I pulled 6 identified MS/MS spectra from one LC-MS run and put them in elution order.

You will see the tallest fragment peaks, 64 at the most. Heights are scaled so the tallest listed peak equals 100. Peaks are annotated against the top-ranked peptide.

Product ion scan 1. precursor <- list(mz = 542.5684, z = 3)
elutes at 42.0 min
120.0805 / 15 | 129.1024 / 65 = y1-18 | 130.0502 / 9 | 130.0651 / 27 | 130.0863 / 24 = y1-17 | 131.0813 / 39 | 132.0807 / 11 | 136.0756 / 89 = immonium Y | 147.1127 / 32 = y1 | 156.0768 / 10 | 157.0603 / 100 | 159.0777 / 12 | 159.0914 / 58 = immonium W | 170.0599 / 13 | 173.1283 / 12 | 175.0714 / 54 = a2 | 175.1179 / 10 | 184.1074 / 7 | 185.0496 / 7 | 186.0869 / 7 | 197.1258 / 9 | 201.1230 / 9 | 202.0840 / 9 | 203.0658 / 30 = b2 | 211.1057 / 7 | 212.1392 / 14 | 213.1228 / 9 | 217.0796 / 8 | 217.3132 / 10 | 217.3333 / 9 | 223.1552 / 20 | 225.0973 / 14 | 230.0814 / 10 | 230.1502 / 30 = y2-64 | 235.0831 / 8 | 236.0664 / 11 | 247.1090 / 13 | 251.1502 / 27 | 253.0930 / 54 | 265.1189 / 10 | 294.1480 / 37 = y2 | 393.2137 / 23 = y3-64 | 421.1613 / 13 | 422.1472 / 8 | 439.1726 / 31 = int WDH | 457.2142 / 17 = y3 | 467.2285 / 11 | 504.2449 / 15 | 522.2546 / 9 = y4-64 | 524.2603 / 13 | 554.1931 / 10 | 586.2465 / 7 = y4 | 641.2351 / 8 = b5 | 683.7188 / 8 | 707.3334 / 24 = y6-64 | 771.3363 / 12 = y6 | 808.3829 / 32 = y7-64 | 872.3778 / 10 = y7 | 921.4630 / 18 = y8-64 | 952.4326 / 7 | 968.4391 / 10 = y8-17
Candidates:
1) SDWDHLTGQEYM[+15.9949]K, very strong

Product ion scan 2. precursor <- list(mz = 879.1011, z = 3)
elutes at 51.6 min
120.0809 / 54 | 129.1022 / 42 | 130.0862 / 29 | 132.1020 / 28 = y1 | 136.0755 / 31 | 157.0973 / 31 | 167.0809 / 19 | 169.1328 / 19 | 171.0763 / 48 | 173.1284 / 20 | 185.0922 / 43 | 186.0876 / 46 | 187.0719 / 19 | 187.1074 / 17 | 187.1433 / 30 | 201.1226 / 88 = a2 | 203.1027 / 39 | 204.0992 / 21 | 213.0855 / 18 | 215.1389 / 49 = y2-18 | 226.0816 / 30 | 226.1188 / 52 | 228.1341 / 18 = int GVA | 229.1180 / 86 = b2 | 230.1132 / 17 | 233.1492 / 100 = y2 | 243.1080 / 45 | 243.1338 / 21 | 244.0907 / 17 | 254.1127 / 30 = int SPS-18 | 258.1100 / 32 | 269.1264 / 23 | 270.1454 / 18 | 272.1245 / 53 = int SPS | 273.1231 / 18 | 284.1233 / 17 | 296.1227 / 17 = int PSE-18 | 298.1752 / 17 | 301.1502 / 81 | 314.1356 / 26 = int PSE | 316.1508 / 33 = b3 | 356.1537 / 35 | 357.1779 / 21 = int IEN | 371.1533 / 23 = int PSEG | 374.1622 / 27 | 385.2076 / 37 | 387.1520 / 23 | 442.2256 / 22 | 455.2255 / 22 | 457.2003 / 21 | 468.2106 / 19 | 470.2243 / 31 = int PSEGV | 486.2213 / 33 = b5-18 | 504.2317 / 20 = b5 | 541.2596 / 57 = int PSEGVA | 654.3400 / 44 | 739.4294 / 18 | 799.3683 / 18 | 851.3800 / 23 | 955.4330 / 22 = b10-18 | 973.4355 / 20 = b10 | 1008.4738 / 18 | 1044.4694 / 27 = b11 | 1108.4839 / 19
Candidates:
1) VESTSPSEGVAIIENQTSGQTVSTTL, strong

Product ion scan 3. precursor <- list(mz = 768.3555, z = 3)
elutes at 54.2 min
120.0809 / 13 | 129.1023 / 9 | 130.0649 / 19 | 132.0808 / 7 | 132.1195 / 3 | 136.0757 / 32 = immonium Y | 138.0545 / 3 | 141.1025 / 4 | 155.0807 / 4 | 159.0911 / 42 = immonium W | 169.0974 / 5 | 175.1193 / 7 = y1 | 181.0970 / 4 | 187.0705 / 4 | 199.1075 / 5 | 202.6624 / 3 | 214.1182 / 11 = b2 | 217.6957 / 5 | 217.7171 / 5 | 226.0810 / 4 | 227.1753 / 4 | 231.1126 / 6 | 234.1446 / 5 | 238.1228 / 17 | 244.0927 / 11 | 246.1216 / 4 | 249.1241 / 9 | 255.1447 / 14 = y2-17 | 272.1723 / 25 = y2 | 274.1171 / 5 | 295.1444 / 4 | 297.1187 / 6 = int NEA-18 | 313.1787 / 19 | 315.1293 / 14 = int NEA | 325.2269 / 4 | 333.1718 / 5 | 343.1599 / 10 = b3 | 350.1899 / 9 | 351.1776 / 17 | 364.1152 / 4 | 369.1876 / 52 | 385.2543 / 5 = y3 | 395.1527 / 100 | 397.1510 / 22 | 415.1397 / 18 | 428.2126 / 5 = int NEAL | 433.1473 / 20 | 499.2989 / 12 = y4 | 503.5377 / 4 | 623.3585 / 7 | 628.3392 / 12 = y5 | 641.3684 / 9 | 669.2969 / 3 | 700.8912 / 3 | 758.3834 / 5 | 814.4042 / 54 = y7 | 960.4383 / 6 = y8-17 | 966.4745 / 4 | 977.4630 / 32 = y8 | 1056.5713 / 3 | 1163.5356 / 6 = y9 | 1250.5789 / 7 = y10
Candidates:
1) VNEALGDEGPASWYGEENLPR, very strong

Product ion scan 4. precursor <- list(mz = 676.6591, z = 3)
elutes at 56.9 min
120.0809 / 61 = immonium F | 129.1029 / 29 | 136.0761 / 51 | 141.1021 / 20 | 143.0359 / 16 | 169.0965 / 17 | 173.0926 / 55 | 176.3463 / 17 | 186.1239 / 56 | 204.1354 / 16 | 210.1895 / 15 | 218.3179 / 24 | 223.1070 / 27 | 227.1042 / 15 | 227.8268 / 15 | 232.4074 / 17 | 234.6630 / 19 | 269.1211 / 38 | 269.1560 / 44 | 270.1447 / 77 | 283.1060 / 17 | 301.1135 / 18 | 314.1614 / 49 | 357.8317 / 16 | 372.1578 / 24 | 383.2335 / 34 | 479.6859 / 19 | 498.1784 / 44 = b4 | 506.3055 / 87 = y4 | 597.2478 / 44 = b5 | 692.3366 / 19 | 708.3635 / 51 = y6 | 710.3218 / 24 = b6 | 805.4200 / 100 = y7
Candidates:
1) NMHDVIGNDGAVPSDFRAL, strong

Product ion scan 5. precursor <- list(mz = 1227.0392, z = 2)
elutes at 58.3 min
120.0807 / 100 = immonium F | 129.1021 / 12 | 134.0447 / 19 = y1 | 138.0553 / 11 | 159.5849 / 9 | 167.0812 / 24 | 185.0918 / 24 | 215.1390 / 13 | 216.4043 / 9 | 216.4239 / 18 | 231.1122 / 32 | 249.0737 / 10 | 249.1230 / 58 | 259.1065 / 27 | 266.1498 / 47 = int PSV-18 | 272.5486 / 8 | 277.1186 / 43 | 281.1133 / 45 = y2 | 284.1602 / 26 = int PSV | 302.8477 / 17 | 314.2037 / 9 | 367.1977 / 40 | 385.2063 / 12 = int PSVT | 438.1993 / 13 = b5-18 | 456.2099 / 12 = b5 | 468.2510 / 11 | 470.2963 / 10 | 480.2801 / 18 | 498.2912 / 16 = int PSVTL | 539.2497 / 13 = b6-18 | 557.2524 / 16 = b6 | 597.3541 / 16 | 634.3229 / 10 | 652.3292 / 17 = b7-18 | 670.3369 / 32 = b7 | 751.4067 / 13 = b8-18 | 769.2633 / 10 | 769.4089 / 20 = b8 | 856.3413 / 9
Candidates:
1) GDPSVTLVGGPSGNDGGNSVEFEFD, strong

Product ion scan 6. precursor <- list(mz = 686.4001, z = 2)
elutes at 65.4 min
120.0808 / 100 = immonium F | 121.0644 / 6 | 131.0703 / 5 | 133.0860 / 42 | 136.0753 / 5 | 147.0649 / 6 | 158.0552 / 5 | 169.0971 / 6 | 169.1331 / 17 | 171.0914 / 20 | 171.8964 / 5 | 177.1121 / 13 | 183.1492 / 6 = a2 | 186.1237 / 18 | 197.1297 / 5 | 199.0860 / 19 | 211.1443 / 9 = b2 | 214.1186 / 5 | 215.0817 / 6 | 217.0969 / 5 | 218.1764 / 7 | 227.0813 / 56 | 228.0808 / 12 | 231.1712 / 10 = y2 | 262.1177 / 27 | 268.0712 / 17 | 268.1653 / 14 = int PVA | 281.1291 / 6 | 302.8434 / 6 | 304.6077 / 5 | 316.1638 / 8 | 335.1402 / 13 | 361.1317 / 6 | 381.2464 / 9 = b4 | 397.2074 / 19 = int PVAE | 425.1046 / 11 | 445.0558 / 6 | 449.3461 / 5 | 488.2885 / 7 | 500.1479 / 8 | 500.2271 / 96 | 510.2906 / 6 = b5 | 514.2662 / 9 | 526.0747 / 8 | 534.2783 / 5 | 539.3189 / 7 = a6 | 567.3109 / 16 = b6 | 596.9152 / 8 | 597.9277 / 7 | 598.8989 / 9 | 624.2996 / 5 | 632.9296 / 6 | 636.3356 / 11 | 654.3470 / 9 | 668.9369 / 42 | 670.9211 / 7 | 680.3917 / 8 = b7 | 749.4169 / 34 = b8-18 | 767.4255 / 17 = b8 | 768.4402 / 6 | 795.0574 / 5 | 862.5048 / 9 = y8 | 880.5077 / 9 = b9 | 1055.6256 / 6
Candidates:
1) LPVAEGLSLFNVL, very strong

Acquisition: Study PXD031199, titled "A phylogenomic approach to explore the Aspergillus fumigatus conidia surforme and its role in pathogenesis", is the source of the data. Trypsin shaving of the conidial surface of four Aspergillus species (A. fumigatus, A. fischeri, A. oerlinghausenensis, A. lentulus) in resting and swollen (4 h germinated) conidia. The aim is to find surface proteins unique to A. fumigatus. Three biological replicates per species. Conditions of this sample: material: conidial surface peptides (trypsin shaving); medium: potato dextrose agar. For digestion, trypsin was used. Which instrument? Q Exactive HF.